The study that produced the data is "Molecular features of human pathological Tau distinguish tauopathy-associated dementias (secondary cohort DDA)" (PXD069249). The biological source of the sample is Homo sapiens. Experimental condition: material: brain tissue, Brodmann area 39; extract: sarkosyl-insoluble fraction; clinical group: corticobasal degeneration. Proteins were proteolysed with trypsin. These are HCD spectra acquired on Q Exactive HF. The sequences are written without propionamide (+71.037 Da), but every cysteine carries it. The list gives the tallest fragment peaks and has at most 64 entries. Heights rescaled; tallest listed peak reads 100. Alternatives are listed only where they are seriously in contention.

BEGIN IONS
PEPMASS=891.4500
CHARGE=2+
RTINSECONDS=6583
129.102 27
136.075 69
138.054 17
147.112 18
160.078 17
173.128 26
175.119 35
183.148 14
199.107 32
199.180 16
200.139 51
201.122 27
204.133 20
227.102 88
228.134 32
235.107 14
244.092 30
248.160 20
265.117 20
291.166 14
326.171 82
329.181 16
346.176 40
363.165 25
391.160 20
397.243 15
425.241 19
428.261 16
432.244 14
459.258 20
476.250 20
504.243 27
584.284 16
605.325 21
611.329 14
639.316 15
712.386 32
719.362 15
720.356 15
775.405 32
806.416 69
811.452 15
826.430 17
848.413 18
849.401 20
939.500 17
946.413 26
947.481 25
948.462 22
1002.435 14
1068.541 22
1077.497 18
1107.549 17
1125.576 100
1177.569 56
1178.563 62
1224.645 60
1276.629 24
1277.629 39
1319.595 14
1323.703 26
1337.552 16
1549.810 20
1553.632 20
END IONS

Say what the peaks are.
147.112 -> y1 +K, 248.160 -> y2 +T, 611.329 -> y5 +SYL, 712.386 -> y6 +T, 811.452 -> y7 +V, 939.500 -> y8 +Q, 1068.541 -> y9 +E, 1125.576 -> y10 +G, 1224.645 -> y11 +V, 1323.703 -> y12 +V, 1549.810 -> y14 +PE, 775.405 -> y14^2, 129.102 -> y1-H2O, 1107.549 -> y10-H2O, 639.316 -> b6-H2O, 326.171 -> internal PEV, 329.181 -> internal QVT, 425.241 -> internal PEVV, 136.075 -> imm Y

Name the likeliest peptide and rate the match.
MTPEVVGEQVTSYLTK
Conf.: confident

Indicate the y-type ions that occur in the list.
y1, y2, y5, y6, y7, y8, y9, y10, y11, y12 and y14.